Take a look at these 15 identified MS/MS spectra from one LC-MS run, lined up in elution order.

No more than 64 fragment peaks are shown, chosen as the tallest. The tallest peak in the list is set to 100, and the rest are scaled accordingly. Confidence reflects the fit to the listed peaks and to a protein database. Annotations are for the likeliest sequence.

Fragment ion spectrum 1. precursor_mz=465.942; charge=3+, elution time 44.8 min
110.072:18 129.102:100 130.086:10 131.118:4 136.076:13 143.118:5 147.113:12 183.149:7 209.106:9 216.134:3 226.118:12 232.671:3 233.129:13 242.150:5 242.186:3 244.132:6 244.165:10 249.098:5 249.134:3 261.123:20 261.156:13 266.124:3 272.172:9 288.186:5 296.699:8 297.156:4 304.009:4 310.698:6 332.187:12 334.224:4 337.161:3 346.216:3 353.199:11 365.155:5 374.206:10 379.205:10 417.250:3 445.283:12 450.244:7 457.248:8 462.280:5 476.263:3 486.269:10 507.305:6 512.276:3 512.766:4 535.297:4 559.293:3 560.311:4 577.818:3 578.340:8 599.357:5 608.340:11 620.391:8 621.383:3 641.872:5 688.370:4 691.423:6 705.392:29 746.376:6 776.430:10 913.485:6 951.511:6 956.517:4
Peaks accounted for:
147.113  y1 +K
261.156  y2 +N
608.340  y5 +YIA
705.392  y6 +P
353.199  y6^2
776.430  y7 +A
913.485  y8 +H
457.248  y8^2
577.818  y10^2 +LQ
641.872  y11^2 +K
242.186  b2 +LK
620.391  b5 +LQH
310.698  b5^2
691.423  b6 +A
346.216  b6^2
129.102  y1-H2O
130.086  y1-NH3
244.132  y2-NH3
688.370  y6-NH3
512.766  y9-NH3^2
337.161  int. QHA
374.206  int. PYI
450.244  int. LQHA
507.305  int. KLQH
110.072  immonium H
136.076  immonium Y
Potential peptides:
* LKLQHAPYIANK (very strong, 99%)

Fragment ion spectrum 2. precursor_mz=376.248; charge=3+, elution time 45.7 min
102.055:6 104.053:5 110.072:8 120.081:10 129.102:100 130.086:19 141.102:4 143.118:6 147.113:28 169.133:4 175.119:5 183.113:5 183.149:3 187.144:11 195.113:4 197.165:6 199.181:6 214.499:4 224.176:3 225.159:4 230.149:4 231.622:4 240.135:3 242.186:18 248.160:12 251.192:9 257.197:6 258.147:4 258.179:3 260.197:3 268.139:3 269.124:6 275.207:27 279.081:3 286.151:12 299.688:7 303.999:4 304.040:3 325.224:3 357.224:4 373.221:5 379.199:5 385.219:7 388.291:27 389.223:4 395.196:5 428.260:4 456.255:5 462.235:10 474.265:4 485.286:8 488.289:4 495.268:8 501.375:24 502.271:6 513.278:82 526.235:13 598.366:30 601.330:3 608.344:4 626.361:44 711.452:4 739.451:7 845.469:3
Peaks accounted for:
147.113  y1 +K
275.207  y2 +K
388.291  y3 +L
501.375  y4 +L
251.192  y4^2
286.151  b2 +ER
385.219  b3 +V
456.255  b4 +A
513.278  b5 +G
626.361  b6 +L
739.451  b7 +L
129.102  y1-H2O
130.086  y1-NH3
257.197  y2-H2O
258.179  y2-NH3
268.139  b2-H2O
269.124  b2-NH3
495.268  b5-H2O
102.055  a1
357.224  a3
428.260  a4
485.286  a5
598.366  a6
711.452  a7
242.186  int. LK
Potential peptides:
* ERVAGLLLKK (very strong, 99%)

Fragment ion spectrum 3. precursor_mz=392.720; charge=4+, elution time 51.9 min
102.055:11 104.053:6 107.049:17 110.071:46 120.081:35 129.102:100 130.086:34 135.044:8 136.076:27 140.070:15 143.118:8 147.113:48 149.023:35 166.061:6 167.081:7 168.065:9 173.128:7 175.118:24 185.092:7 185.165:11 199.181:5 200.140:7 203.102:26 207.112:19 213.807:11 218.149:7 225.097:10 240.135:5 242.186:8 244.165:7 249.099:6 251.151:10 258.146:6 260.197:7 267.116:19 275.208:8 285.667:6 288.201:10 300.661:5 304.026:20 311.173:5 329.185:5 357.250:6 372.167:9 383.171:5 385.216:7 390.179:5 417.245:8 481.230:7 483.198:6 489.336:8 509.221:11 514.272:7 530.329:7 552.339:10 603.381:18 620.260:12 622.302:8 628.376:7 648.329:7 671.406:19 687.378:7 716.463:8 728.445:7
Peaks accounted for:
147.113  y1 +K
275.208  y2 +K
489.336  y4 +TL
603.381  y5 +N
716.463  y6 +L
552.339  y9^2 +HHI
129.102  y1-H2O
130.086  y1-NH3
203.102  a2
372.167  int. SFH
509.221  int. SFHH
102.055  immonium E
110.071  immonium H
120.081  immonium F
Potential peptides:
* TESFHHILNTLKK (very strong, 99%)

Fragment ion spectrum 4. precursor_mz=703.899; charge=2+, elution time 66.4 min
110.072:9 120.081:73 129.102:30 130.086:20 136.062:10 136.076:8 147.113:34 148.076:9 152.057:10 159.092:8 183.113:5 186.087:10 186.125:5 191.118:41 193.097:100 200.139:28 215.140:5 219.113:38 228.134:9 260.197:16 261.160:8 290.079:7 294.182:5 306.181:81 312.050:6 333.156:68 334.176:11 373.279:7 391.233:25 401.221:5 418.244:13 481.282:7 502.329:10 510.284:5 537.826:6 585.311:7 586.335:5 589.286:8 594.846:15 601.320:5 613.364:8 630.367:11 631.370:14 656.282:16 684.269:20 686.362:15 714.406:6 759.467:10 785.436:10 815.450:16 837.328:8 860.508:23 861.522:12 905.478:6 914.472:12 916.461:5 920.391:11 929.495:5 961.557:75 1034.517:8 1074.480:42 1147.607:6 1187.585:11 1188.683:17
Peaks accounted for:
147.113  y1 +K
260.197  y2 +L
373.279  y3 +L
502.329  y4 +E
631.370  y5 +E
759.467  y6 +K
860.508  y7 +T
961.557  y8 +T
481.282  y8^2
537.826  y9^2 +I
1188.683  y10 +N
594.846  y10^2
630.367  y11^2 +A
219.113  b2 +FA
333.156  b3 +N
905.478  b8
1034.517  b9 +E
1147.607  b10 +L
129.102  y1-H2O
130.086  y1-NH3
586.335  y10-NH3^2
191.118  a2
186.087  int. AN
200.139  int. NI-CO
215.140  int. IT
228.134  int. NI
120.081  immonium F
Potential peptides:
* FANITTKEELLK (very strong, 99%)

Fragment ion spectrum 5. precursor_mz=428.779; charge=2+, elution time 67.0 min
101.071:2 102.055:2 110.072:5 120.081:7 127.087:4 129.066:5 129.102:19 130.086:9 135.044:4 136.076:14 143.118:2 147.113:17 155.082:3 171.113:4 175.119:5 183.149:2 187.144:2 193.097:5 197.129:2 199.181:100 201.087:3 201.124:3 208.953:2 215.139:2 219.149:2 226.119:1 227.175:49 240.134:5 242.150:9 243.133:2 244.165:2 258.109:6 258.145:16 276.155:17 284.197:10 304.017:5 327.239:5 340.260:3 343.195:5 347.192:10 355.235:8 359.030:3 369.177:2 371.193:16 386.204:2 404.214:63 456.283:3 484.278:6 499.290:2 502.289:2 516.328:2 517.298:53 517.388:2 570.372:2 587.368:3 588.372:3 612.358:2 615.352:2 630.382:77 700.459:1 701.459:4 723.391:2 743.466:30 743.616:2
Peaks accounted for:
147.113  y1 +K
276.155  y2 +E
347.192  y3 +A
404.214  y4 +G
517.298  y5 +I
630.382  y6 +I
743.466  y7 +L
227.175  b2 +IL
340.260  b3 +I
129.102  y1-H2O
130.086  y1-NH3
258.145  y2-H2O
386.204  y4-H2O
499.290  y5-H2O
199.181  a2
101.071  int. GA-CO
129.066  int. GA
143.118  int. IG-CO
171.113  int. IG
201.087  int. AE
242.150  int. IGA
258.109  int. GAE
284.197  int. IIG
355.235  int. IIGA
371.193  int. IGAE
102.055  immonium E
Potential peptides:
* ILIIGAEK (very strong, 99%)

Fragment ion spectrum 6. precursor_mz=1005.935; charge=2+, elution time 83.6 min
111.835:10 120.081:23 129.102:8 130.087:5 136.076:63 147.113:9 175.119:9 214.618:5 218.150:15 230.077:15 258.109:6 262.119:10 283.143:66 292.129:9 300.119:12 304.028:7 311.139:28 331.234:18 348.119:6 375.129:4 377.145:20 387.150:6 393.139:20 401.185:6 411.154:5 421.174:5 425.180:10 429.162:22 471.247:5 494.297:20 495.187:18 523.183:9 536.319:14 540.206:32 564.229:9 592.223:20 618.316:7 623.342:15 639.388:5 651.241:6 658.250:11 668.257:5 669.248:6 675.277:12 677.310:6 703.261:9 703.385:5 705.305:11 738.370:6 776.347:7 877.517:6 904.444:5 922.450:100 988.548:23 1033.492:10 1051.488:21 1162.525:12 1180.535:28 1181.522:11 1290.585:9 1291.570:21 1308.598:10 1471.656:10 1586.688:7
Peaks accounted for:
147.113  y1 +K
218.150  y2 +A
331.234  y3 +L
494.297  y4 +Y
623.342  y5 +E
738.370  y6 +D
922.450  y8 +PS
1051.488  y9 +E
1180.535  y10 +E
1308.598  y11 +Q
1471.656  y12 +Y
1586.688  y13 +D
311.139  b2 +YF
425.180  b3 +N
540.206  b4 +D
703.261  b5 +Y
129.102  y1-H2O
130.087  y1-NH3
904.444  y8-H2O
1033.492  y9-H2O
1162.525  y10-H2O
1290.585  y11-H2O
1291.570  y11-NH3
523.183  b4-NH3
283.143  a2
675.277  a5
230.077  int. ND
258.109  int. QE
262.119  int. FN
292.129  int. YQ
300.119  int. PSD
377.145  int. FND
387.150  int. QEE
393.139  int. NDY
421.174  int. YQE
429.162  int. EPSD
592.223  int. PSDEY
705.305  int. PSDEYL
120.081  immonium F
136.076  immonium Y
Potential peptides:
* YFNDYQEEPSDEYLAK (very strong, 99%)

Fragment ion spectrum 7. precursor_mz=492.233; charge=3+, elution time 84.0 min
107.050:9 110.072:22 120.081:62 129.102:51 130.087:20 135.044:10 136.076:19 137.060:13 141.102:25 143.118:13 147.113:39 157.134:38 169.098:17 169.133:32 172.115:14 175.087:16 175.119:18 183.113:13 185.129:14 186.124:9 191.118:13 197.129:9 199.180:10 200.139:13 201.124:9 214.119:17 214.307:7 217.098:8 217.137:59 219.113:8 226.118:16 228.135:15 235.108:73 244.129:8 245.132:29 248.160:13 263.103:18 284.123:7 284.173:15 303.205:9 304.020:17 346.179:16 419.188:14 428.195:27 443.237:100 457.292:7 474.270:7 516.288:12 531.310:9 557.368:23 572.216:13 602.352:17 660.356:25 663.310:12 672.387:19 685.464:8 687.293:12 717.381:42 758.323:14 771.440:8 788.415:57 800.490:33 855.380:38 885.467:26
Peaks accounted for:
147.113  y1 +K
284.173  y2 +H
687.293  y5 +C[Carbamidomethyl]QD
758.323  y6 +A
855.380  y7 +P
428.195  y7^2
263.103  b2 +DF
788.415  b7
129.102  y1-H2O
130.087  y1-NH3
419.188  y7-H2O^2
235.108  a2
572.216  int. PAC[Carbamidomethyl]QD
110.072  immonium H
120.081  immonium F
Potential peptides:
* DFIMLPAC[Carbamidomethyl]QDHK (very strong, 99%)

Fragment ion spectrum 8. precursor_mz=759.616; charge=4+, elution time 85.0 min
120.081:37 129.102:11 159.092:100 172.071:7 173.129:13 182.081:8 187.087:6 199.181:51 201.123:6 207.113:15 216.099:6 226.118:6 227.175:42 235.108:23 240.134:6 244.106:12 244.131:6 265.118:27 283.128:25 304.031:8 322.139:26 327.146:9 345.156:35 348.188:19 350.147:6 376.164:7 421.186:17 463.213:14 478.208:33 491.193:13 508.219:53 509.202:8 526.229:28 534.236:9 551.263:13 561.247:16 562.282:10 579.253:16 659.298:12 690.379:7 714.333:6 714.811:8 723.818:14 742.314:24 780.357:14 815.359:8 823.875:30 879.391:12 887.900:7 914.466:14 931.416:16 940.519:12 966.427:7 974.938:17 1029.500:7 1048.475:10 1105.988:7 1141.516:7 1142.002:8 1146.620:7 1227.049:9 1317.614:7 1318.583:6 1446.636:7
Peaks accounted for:
348.188  y3 +SNK
463.213  y4 +D
562.282  y5 +V
690.379  y6 +K
914.466  y8 +SH
1029.500  y9 +D
659.298  y11^2 +C[Carbamidomethyl]Q
1446.636  y12 +E
723.818  y12^2
780.357  y13^2 +L
823.875  y14^2 +S
887.900  y15^2 +Q
931.416  y16^2 +S
974.938  y17^2 +S
1048.475  y18^2 +F
1105.988  y19^2 +D
1141.516  y20^2 +A
1227.049  y22^2 +GN
227.175  b2 +LL
940.519  b10
129.102  y1-H2O
244.131  y2-NH3
714.811  y12-H2O^2
815.359  y14-NH3^2
879.391  y15-NH3^2
966.427  y17-NH3^2
1318.583  y24-NH3^2
199.181  a2
322.139  int. FSS
120.081  immonium F
Potential peptides:
* LLVGSLGNADFSSQSLEC[Carbamidomethyl]QDSHKVDSNK (very strong, 99%)

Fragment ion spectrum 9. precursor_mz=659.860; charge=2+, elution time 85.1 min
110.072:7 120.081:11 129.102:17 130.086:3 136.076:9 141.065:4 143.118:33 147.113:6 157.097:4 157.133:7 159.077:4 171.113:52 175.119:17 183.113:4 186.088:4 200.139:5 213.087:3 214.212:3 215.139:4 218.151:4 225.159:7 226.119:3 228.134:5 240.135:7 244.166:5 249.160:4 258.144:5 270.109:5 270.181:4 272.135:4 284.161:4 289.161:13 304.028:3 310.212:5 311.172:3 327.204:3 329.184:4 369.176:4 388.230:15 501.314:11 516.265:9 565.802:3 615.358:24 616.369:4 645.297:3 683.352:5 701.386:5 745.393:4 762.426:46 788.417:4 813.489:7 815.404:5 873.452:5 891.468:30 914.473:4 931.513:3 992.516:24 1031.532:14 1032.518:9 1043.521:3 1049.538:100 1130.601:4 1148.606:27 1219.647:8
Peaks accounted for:
175.119  y1 +R
289.161  y2 +N
388.230  y3 +V
501.314  y4 +L
615.358  y5 +N
762.426  y6 +F
891.468  y7 +E
992.516  y8 +T
1049.538  y9 +G
1148.606  y10 +V
1219.647  y11 +A
171.113  b2 +VA
270.181  b3 +V
327.204  b4 +G
272.135  y2-NH3
745.393  y6-NH3
873.452  y7-H2O
1031.532  y9-H2O
1032.518  y9-NH3
516.265  y9-H2O^2
1130.601  y10-H2O
565.802  y10-H2O^2
143.118  a2
129.102  int. VG-CO
141.065  int. GT-H2O
157.097  int. VG
159.077  int. GT
200.139  int. NL-CO
228.134  int. NL
240.135  int. VGT-H2O
258.144  int. VGT
329.184  int. AVGT
120.081  immonium F
Potential peptides:
* VAVGTEFNLVNR (very strong, 99%)

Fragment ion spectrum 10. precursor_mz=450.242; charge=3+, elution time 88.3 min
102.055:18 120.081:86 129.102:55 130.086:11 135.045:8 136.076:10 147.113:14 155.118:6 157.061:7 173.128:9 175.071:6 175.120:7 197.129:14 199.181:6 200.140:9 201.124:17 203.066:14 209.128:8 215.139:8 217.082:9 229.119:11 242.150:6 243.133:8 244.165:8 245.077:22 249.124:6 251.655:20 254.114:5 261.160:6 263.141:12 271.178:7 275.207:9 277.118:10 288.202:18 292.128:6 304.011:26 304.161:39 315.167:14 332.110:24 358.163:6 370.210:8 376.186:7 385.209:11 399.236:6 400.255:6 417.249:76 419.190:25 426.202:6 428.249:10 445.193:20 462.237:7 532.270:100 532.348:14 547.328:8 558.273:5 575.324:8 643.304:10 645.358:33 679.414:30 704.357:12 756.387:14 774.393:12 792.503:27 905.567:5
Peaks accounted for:
288.202  y2 +RI
417.249  y3 +E
209.128  y3^2
532.270  y4 +D
645.358  y5 +I
774.393  y6 +E
200.140  b2 +AK
315.167  b3 +D
428.249  b4 +I
575.324  b5 +F
704.357  b6 +E
271.178  y2-NH3
399.236  y3-H2O
756.387  y6-H2O
400.255  a4
547.328  a5
358.163  int. EID
376.186  int. DIF
102.055  immonium E
120.081  immonium F
Potential peptides:
* AKDIFEIDERI (very strong, 99%)
Looks chimeric with: LSDEILFGSLKK, 3+, precursor 450.59. Ions: y1 147.113, b2 201.124, y2 275.207, b4 445.193, y5 532.348, y6 679.414, y7 792.503

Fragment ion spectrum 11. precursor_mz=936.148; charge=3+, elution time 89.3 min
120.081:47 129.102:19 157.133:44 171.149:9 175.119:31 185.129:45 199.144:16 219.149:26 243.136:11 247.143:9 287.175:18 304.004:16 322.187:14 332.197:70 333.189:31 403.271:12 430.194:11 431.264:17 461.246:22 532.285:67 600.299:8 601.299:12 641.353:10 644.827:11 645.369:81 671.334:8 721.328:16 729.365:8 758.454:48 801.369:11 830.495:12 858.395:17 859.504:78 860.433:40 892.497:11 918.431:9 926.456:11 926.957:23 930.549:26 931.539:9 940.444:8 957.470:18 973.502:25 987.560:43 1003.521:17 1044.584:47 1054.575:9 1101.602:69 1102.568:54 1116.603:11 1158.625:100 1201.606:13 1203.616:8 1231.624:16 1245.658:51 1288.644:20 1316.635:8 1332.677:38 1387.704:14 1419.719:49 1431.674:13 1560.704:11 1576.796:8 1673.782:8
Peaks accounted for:
175.119  y1 +R
333.189  y3 +GT
461.246  y4 +Q
532.285  y5 +A
645.369  y6 +I
758.454  y7 +I
859.504  y8 +T
930.549  y9 +A
987.560  y10 +G
1044.584  y11 +G
1101.602  y12 +G
1158.625  y13 +G
1245.658  y14 +S
1332.677  y15 +S
1419.719  y16 +S
185.129  b2 +AI
332.197  b3 +F
431.264  b4 +V
1003.521  b9
1116.603  b10 +L
1231.624  b11 +D
1288.644  b12 +G
644.827  b12^2
729.365  b7-H2O
157.133  a2
403.271  a4
219.149  int. FV-CO
247.143  int. FV
120.081  immonium F
Potential peptides:
* AIFVSDNKQLDGVSSSGGGGATIIAQGTR (very strong, 99%)

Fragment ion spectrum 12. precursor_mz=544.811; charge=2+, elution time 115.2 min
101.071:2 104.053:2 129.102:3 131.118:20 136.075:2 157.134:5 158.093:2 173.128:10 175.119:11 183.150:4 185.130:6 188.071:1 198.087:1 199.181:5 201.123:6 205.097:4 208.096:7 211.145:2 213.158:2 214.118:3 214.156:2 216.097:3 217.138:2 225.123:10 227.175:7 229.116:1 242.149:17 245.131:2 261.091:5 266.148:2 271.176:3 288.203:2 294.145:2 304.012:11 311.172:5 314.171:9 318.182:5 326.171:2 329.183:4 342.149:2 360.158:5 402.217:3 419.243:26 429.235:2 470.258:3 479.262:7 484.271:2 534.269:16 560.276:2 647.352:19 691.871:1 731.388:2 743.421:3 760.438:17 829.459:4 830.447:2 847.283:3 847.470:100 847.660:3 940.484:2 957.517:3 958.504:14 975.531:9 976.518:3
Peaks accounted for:
175.119  y1 +R
288.203  y2 +L
419.243  y3 +M
534.269  y4 +D
647.352  y5 +L
760.438  y6 +L
847.470  y7 +S
975.531  y8 +Q
242.149  b2 +IQ
329.183  b3 +S
158.093  y1-NH3
271.176  y2-NH3
402.217  y3-NH3
829.459  y7-H2O
830.447  y7-NH3
957.517  y8-H2O
958.504  y8-NH3
479.262  y8-H2O^2
225.123  b2-NH3
311.172  b3-H2O
214.156  a2
173.128  int. SL-CO
198.087  int. QS-H2O
199.181  int. LL-CO
201.123  int. SL
216.097  int. QS
217.138  int. ML-CO
227.175  int. LL
229.116  int. LD
245.131  int. ML
360.158  int. LDM
429.235  int. SLLD
101.071  immonium Q
104.053  immonium M
Potential peptides:
* IQSLLDMLR (very strong, 99%)

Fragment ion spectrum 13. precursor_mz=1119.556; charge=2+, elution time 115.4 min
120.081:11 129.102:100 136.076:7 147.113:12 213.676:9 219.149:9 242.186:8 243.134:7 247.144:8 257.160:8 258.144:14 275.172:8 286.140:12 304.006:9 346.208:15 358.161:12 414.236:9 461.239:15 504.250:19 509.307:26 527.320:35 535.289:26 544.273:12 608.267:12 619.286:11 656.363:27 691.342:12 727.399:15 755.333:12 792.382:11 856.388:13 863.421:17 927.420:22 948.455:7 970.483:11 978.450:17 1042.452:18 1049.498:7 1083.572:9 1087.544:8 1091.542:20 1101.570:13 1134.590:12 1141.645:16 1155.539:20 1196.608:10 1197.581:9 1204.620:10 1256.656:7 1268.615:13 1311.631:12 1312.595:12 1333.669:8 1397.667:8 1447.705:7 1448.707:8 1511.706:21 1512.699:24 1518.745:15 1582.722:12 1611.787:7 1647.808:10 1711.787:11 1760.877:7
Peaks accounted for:
147.113  y1 +K
275.172  y2 +Q
346.208  y3 +A
461.239  y4 +D
608.267  y5 +M[Oxidation]
755.333  y6 +F
856.388  y7 +T
927.420  y8 +A
1042.452  y9 +D
1155.539  y10 +L
1268.615  y11 +I
1397.667  y12 +E
1511.706  y13 +N
1711.787  y15 +EA
286.140  b3 +DGL
414.236  b4 +K
527.320  b5 +L
656.363  b6 +E
727.399  b7 +A
970.483  b9 +NE
1083.572  b10 +I
129.102  y1-H2O
257.160  y2-H2O
544.273  y5-CH4SO
691.342  y6-CH4SO
863.421  y8-CH4SO
978.450  y9-CH4SO
1091.542  y10-CH4SO
1204.620  y11-CH4SO
1333.669  y12-CH4SO
1447.705  y13-CH4SO
1518.745  y14-CH4SO
1760.877  y16-CH4SO
509.307  b5-H2O
258.144  a3
242.186  int. LK
243.134  int. LE
120.081  immonium F
1448.707  y13-CH4SO 13C
1512.699  y13 13C
Potential peptides:
* DGLKLEANEILDATFM[Oxidation]DAQK (very strong, 99%)

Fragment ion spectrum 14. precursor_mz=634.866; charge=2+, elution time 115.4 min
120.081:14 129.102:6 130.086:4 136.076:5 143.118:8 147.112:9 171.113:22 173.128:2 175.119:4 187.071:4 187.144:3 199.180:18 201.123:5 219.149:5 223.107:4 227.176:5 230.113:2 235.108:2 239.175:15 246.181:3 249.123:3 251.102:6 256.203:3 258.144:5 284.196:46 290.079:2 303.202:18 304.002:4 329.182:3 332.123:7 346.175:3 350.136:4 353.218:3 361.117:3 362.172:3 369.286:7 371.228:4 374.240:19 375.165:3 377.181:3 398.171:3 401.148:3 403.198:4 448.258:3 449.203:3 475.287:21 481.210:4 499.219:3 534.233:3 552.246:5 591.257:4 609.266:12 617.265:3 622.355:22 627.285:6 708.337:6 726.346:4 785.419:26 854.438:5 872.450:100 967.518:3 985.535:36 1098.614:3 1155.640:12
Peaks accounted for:
147.112  y1 +K
246.181  y2 +V
303.202  y3 +G
374.240  y4 +A
475.287  y5 +T
622.355  y6 +F
785.419  y7 +Y
872.450  y8 +S
985.535  y9 +I
1098.614  y10 +L
1155.640  y11 +G
171.113  b2 +LG
284.196  b3 +L
129.102  y1-H2O
130.086  y1-NH3
854.438  y8-H2O
967.518  y9-H2O
143.118  a2
256.203  a3
173.128  int. IS-CO
199.180  int. LI-CO
201.123  int. IS
223.107  int. SY-CO
227.176  int. LI
230.113  int. TAG
249.123  int. FT
251.102  int. SY
329.182  int. TAGV
371.228  int. GLIS
377.181  int. FTAG
398.171  int. SYF
499.219  int. SYFT
120.081  immonium F
136.076  immonium Y
Potential peptides:
* LGLISYFTAGVK (very strong, 99%)

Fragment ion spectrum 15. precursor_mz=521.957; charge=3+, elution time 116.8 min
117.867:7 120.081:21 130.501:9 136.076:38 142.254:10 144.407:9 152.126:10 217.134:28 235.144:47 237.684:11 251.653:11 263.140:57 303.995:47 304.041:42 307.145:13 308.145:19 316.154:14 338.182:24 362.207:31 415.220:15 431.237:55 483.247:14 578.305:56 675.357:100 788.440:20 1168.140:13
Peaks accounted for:
431.237  y4
578.305  y5 +F
675.357  y6 +P
338.182  y6^2
788.440  y7 +L
263.140  b2 +VY
362.207  b3 +V
235.144  a2
415.220  int. VSLD
120.081  immonium F
136.076  immonium Y
Potential peptides:
* VYVVSLDLPFAQGR (strong, 90%)

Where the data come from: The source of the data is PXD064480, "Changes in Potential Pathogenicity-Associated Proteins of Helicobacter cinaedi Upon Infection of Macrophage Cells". Species: Helicobacter cinaedi CCUG 18818 = ATCC BAA-847. Conditions of this sample: strain: ATCC BAA-847. The protein sample was treated with trypsin for digestion. The data come from Q Exactive HF.